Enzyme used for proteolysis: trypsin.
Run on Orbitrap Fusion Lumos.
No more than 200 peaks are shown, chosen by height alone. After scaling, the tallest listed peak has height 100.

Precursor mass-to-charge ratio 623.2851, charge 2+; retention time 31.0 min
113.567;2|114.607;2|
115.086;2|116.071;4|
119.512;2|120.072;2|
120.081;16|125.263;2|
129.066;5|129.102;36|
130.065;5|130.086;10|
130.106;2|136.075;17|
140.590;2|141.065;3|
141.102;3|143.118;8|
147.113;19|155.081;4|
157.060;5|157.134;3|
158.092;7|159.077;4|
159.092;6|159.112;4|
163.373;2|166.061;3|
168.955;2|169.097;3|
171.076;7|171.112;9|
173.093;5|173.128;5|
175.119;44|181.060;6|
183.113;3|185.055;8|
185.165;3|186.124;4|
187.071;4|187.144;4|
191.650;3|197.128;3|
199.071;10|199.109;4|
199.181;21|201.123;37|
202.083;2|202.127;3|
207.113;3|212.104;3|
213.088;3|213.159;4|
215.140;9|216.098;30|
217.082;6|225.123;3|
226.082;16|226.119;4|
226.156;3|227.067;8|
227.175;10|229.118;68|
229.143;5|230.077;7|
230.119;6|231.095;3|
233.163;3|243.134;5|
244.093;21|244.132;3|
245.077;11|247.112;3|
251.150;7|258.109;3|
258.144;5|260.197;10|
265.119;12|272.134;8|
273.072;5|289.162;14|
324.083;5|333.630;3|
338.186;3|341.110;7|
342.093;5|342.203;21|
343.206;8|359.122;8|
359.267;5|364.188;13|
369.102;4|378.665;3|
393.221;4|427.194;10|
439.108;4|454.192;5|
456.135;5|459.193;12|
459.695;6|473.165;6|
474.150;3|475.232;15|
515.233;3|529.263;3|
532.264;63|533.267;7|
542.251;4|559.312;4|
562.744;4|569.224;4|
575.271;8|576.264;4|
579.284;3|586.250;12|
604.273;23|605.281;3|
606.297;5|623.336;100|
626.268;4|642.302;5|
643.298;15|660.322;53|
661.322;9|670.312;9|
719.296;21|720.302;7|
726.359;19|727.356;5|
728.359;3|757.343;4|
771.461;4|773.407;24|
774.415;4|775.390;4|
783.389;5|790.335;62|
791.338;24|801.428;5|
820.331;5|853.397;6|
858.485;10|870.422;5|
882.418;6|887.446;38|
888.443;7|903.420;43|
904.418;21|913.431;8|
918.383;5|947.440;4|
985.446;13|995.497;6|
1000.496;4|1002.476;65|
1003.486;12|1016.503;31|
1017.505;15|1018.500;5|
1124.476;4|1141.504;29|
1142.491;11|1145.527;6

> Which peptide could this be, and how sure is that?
{"NEDNLQGWNR": "99%"}

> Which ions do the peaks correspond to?
y1-NH3 158.092; immonium W 159.092; y1 175.119; a2 216.098; b2-H2O 226.082; b2-NH3 227.067; b2 244.093; y2-NH3 272.134; y2 289.162; b3-H2O 341.110; b3-NH3 342.093; b3 359.122; b4-NH3 456.135; b4 473.165; y4-NH3 515.233; y4 532.264; y4 isotope 533.267; b5-NH3 569.224; b5 586.250; y5-NH3 643.298; y5 660.322; y5 isotope 661.322; y6 773.407; y6 isotope 774.415; y7-NH3 870.422; y7 887.446; y7 isotope 888.443; y8-NH3 985.446; y8 1002.476; y8 isotope 1003.486

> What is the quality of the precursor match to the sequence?
The m/z calculates to 623.2840, so the error is +1.8 ppm.

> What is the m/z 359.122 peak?
m/z 359.122 = b3; the first 3 residues (NED), charge 1+.

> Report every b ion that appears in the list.
b2, b3, b4 and b5.

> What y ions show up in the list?
y1, y2, y4, y5, y6, y7 and y8.